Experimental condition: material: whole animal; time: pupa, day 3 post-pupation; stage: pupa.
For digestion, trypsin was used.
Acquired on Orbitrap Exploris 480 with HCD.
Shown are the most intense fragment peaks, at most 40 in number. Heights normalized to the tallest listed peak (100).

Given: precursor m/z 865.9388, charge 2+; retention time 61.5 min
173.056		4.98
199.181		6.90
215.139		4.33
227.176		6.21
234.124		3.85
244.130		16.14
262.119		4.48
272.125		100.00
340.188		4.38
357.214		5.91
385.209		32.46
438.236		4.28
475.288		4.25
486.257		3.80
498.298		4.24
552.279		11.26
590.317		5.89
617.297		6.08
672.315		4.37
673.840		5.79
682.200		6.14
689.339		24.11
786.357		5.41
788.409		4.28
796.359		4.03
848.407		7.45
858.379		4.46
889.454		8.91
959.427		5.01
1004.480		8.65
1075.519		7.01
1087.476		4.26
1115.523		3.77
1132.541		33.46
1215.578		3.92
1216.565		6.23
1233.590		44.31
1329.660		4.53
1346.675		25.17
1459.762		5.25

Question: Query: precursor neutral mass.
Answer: 1729.863 Da, obtained as 2 × (m/z − 1.00728).

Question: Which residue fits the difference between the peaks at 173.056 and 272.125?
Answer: The spacing of 99.069 matches valine (V), whose residue mass is 99.068.

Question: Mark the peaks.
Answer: 438.236 [y3 +YQK], 552.279 [y4 +N], 689.339 [y5 +H], 788.409 [y6 +V], 889.454 [y7 +T], 1004.480 [y8 +D], 1075.519 [y9 +A], 1132.541 [y10 +G], 1233.590 [y11 +T], 617.297 [y11^2+], 1346.675 [y12 +L], 673.840 [y12^2+], 1459.762 [y13 +I], 173.056 [b2 +DG], 272.125 [b3 +V], 385.209 [b4 +I], 498.298 [b5 +L], 672.315 [y5-NH3], 1115.523 [y10-NH3], 1215.578 [y11-H2O], 1216.565 [y11-NH3], 244.130 [a3], 357.214 [a4], 199.181 [int IL-CO], 215.139 [int LT], 227.176 [int IL]

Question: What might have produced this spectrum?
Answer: DGVILTGADTVHNYQK (prob. 0.99)

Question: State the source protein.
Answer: Cadherin domain-containing protein (A0A8R2R963), residues 699 to 714 (not unique: other genes encoding it, 1).

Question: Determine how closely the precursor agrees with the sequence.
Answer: Referenced to the computed m/z of 865.9390, the error is -0.3 ppm.

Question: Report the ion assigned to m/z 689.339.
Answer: The ion y5 gives the peak at m/z 689.339; it corresponds to the last 5 residues (HNYQK), charge 1+.